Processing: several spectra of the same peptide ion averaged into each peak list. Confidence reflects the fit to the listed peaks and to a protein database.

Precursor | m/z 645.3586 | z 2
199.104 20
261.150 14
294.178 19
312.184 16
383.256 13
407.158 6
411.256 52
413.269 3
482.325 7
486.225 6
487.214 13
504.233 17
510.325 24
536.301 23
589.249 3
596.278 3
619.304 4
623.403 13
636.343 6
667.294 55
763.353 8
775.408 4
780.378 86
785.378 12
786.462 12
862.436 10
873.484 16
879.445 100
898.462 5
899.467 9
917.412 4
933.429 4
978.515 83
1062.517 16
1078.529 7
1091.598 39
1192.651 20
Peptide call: PTIVVLYQDNK (near certain, 99%)
Mods: none
Residues the ladder does not order: Q8-D9, N10-K11
Explained peaks: b(2) 199.104; y(2) 261.150; b(3)-H2O 294.178; b(3) 312.184; a(4) 383.256; b(4) 411.256; internal-TIVV 413.269; a(5) 482.325; y(4)-H2O 486.225; y(4)-NH3 487.214; y(4) 504.233; b(5) 510.325; b(6) 623.403; precursor-H2O²⁺ 636.343; y(5) 667.294; y(6)-NH3 763.353; y(6) 780.378; b(7) 786.462; y(7)-NH3 862.436; y(7) 879.445; y(8) 978.515; y(9) 1091.598; y(10) 1192.651

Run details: The sample was taken from Zea mays. How were the ions fragmented? By CID.